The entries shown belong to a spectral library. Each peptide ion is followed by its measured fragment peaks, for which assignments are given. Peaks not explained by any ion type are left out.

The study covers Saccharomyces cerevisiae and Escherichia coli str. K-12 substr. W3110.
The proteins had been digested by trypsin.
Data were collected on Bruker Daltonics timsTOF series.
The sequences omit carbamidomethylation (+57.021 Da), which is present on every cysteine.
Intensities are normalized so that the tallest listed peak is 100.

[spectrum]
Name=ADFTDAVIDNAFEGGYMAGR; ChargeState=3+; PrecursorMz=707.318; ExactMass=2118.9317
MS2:
Masse 232.139 Int. 3 y2; Masse 301.115 Int. 5 internal-DNA
Masse 303.174 Int. 4 y3; Masse 343.159 Int. 4 internal-IDN
Masse 414.197 Int. 5 internal-IDNA; Masse 434.218 Int. 11 y4
Masse 532.198 Int. 8 b5-H2O; Masse 550.211 Int. 21 b5
Masse 597.279 Int. 11 y5; Masse 603.239 Int. 5 b6-H2O
Masse 621.255 Int. 12 b6; Masse 654.304 Int. 26 y6
Masse 702.318 Int. 4 b7-H2O; Masse 711.321 Int. 100 y7
Masse 720.317 Int. 18 b7; Masse 823.351 Int. 6 y8-NH3
Masse 840.361 Int. 61 y8; Masse 930.425 Int. 4 b9-H2O
Masse 987.432 Int. 43 y9; Masse 1133.507 Int. 12 b11
Masse 1172.513 Int. 4 y11
Match confidence: 0.99

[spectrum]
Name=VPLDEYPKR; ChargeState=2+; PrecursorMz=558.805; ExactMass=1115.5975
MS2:
Masse 310.215 Int. 2 b3; Masse 326.172 Int. 5 internal-PLD
Masse 383.237 Int. 10 y3-NH3; Masse 400.268 Int. 16 y3
Masse 425.244 Int. 4 b4; Masse 455.215 Int. 7 internal-PLDE
Masse 554.282 Int. 5 b5; Masse 563.330 Int. 18 y4
Masse 692.370 Int. 31 y5; Masse 790.383 Int. 2 y6-NH3
Masse 807.398 Int. 90 y6; Masse 920.482 Int. 76 y7
Masse 999.527 Int. 5 y8-H2O; Masse 1017.534 Int. 100 y8
Masse 1116.605 Int. 34 precursor
Match confidence: 0.99